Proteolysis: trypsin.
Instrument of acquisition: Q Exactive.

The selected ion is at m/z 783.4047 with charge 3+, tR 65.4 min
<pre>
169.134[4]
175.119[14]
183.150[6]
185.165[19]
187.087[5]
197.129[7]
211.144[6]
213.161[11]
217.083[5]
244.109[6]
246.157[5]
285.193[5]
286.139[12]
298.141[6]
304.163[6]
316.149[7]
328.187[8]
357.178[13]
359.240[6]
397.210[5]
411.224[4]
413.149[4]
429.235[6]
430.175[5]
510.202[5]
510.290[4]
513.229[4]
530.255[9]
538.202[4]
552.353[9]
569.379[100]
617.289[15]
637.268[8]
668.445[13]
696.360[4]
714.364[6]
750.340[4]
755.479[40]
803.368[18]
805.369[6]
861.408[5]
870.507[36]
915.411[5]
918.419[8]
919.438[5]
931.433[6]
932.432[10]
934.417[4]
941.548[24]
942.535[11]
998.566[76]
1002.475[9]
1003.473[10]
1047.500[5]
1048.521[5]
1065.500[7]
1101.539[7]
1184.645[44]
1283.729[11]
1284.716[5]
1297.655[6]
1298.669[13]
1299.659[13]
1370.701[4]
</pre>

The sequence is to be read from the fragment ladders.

The precursor has m/z 783.4047 and charge 3+, which gives a neutral mass of 2347.192 Da.

y series, C-terminal residue first, counted from water plus a proton (19.018):
y1 175.119: +156.101 = R
y2 246.157: +71.038 = A
y3 359.240: +113.083 = L/I
y5 569.379: +210.139 = possibly L/I + P (order not shown)
y6 668.445: +99.066 = V
y7 755.479: +87.034 = S
y8 870.507: +115.028 = D
y9 941.548: +71.041 = A
y10 998.566: +57.018 = G
y11 1184.645: +186.079 = W
End of the y ladder to MH+: 1163.55 = a gap (residues unknown)

b series, N-terminal end first, starting from the mass of a proton (1.007):
b2 213.161: +212.154 = possibly L/I + V (order not shown)
b3 328.187: +115.026 = D
b4 429.235: +101.048 = T
b 714.364: +285.129 = possibly E + R, or V + W (order not shown)
b 861.408: +147.044 = M(+15.99)
b 918.419: +57.011 = G
b 1065.500: +147.081 = F

Between the cleavages of b 1065.500 and y 1184.645, by the precursor mass: 99.06 = V

So far the sequence reads <gap 212.154>DT<gap 285.129>M(ox)GFVWGADSV<gap 210.139>LAR, with masses in place of the unread parts. Read L as L or I.

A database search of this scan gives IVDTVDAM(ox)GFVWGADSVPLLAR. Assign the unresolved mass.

IV weighs 212.152, for the gap of 212.154.
VDA weighs 285.132, for the gap of 285.129.
PL weighs 210.137, for the gap of 210.139.
The whole peptide comes to 2347.188 Da, against 2347.192 measured.

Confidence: very high, 99%
Peak annotations: y1 = 175.119 | y2 = 246.157 | y3 = 359.240 | y5 = 569.379 | y5 2+ = 285.193 | y6 = 668.445 | y7 = 755.479 | y8 = 870.507 | y9 = 941.548 | y10 = 998.566 | y11 = 1184.645 | b2 = 213.161 | b3 = 328.187 | b4 = 429.235 | b7 = 714.364 | b8 = 861.408 | b9 = 918.419 | b10 = 1065.500 | y5-NH3 = 552.353 | b4-H2O = 411.224 | b5-H2O = 510.290 | b7-H2O = 696.360 | a2 = 185.165 | internal VP-CO = 169.134 | internal PL-CO = 183.150 | internal VP = 197.129 | internal PL = 211.144 | internal DT = 217.083 | internal WG = 244.109 | internal VDA = 286.139 | internal VDT-H2O = 298.141 | internal VDT = 316.149 | internal WGAD = 430.175